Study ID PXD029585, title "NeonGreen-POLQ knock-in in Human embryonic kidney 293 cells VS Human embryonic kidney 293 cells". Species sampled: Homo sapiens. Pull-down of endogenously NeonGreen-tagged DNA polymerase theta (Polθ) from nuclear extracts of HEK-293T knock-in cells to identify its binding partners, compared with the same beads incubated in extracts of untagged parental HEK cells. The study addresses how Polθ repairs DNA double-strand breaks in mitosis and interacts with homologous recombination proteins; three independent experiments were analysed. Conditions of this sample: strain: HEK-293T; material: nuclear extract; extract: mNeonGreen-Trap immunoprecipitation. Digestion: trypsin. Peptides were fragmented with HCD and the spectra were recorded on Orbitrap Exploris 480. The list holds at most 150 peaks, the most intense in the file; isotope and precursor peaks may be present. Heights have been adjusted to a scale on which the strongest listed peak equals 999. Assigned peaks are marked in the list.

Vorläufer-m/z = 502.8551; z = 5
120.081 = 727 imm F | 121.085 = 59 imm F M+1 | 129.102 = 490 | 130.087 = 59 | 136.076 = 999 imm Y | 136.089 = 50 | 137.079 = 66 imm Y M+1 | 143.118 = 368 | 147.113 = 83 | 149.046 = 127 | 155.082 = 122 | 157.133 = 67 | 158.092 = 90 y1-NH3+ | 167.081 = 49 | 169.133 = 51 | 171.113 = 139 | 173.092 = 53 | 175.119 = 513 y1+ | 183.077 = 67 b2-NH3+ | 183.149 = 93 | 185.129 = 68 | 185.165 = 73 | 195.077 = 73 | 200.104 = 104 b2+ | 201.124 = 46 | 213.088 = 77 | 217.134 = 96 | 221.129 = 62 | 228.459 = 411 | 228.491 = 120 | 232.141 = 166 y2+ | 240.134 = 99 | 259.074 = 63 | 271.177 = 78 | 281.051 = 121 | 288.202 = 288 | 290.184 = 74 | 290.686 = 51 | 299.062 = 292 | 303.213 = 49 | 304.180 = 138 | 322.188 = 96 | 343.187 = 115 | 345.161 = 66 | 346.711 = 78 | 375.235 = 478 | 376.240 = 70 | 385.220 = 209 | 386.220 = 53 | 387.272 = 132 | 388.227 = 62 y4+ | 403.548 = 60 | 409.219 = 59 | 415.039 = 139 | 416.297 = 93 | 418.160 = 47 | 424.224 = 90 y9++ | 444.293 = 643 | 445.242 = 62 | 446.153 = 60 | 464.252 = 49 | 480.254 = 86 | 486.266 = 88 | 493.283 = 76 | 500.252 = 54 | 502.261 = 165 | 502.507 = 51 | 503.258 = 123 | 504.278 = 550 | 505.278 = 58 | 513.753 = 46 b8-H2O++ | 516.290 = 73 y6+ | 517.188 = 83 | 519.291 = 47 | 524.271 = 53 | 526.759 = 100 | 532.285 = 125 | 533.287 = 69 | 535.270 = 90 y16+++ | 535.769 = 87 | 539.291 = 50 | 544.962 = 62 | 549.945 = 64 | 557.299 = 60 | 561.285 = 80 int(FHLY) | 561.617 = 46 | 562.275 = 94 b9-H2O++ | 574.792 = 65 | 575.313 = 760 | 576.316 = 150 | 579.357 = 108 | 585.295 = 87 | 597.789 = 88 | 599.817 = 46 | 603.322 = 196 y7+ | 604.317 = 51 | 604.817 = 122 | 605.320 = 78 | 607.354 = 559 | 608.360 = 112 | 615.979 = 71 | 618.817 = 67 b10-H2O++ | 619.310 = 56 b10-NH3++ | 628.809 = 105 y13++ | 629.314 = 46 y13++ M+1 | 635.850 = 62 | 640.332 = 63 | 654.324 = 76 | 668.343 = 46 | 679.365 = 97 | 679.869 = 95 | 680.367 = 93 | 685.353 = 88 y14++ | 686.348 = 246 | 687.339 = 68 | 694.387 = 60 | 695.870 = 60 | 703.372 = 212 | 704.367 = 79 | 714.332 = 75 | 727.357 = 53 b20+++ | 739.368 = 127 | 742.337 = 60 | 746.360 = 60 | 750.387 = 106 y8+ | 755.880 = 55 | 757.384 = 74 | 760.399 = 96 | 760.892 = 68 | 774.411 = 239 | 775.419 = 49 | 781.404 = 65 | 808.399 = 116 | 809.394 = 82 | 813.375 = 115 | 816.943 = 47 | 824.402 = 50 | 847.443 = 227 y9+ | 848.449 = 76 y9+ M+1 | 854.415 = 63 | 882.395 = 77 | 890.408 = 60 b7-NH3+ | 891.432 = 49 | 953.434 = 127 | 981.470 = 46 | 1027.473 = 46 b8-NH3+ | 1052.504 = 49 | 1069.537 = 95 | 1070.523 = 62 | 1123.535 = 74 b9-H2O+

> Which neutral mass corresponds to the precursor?
First m/z − 1.00728, then × 5: 2509.239 Da.

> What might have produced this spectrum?
* QAFFHLYHPLGSQHPFSAGGVGR: 99%

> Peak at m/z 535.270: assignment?
m/z 535.270 is y16+++: the last 16 residues (HPLGSQHPFSAGGVGR), charge 3+.

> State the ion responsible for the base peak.
The ion imm Y accounts for m/z 136.076: the immonium ion of tyrosine.

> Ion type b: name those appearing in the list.
b2 and b20.

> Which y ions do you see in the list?
y1, y2, y4, y6, y7, y8, y9, y13, y14 and y16.